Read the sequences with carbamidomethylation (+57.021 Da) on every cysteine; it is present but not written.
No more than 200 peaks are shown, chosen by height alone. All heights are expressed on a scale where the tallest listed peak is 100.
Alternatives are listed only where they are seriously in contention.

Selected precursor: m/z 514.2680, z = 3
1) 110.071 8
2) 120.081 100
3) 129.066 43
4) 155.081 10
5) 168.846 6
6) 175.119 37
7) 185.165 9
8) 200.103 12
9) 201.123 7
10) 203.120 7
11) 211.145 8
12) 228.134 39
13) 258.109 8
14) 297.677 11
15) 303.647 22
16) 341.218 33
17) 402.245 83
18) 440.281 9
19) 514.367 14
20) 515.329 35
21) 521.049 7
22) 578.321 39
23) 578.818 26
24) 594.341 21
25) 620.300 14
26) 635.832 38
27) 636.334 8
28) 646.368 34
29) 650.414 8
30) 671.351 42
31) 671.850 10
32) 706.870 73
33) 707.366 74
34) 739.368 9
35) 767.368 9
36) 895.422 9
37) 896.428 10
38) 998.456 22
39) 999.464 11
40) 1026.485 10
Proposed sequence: GAAADIVFQMLGGIR plus a sodium ion in place of a proton (+21.982 Da), site not determined
Chance of being right: 90%
Alternative assignments: none
Explained peaks: [(175.119, "y1"), (402.245, "y4"), (646.368, "y6"), (635.832, "y11 2+"), (671.351, "y12 2+"), (706.870, "y13 2+"), (129.066, "b2"), (200.103, "b3"), (620.300, "b7"), (767.368, "b8"), (895.422, "b9"), (228.134, "internal LGG"), (341.218, "internal LGGI"), (120.081, "Imm-F"), (636.334, "y11 2+ M+1"), (671.850, "y12 2+ M+1"), (707.366, "y13 2+ M+1"), (896.428, "b9 M+1")]

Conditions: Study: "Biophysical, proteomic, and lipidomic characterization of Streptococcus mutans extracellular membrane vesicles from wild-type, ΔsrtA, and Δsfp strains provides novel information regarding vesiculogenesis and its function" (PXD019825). The biological source of the sample is Streptococcus mutans serotype C. Experimental condition: material: cytoplasmic membrane; medium: Terleckyj defined medium; genotype: srtA deletion. Peptides were generated by digestion with trypsin. The instrument was Q Exactive HF.